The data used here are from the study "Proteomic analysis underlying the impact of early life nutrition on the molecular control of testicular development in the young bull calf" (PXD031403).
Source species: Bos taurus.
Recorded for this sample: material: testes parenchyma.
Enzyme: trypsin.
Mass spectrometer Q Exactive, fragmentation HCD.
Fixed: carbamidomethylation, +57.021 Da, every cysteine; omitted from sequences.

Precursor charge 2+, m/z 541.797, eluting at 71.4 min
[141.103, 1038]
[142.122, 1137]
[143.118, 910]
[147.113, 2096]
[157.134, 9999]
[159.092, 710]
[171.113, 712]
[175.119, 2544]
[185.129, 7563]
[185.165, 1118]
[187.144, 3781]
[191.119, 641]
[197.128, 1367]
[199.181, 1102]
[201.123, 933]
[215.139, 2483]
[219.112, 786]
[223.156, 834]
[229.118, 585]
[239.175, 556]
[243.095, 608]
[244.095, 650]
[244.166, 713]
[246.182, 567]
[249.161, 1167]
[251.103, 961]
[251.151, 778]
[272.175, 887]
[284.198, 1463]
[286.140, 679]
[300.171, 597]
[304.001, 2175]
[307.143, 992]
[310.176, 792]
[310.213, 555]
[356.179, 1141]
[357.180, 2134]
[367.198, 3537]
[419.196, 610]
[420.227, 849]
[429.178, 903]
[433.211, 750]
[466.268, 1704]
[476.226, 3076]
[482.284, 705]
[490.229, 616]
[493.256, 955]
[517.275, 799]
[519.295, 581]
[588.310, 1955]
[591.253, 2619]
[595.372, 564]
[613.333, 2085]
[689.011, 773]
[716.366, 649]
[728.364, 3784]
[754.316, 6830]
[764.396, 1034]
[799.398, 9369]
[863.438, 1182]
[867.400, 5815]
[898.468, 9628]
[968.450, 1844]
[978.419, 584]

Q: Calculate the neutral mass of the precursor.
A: 1081.579 Da, calculated as (m/z − 1.00728) × 2.

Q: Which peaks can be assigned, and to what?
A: 157.134 a2, 898.468 y8, 799.398 y7, 185.129 b2, 728.364 y6, 367.198 y3, 147.113 y1, 613.333 y5, 466.268 y4, 284.198 b3, 143.118 VA-CO internal, 310.176 y2, 433.211 VADF internal, 171.113 VA internal, 286.140 VAD internal, 419.196 DFVG internal

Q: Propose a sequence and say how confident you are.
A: ALVADFVGYK
Assignment confidence: 99%
Other possibilities: none found

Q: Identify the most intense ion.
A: The peak at m/z 157.134 is a2: the first 2 residues (AL), charge 1+, minus CO.

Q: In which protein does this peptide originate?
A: Bcl-2-like protein 2 (BCL2L2, Q1RMX3), residues 12 to 21 (not unique: other genes encoding it, 1).

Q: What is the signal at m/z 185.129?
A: What appears at m/z 185.129 is b2, namely the first 2 residues (AL), charge 1+.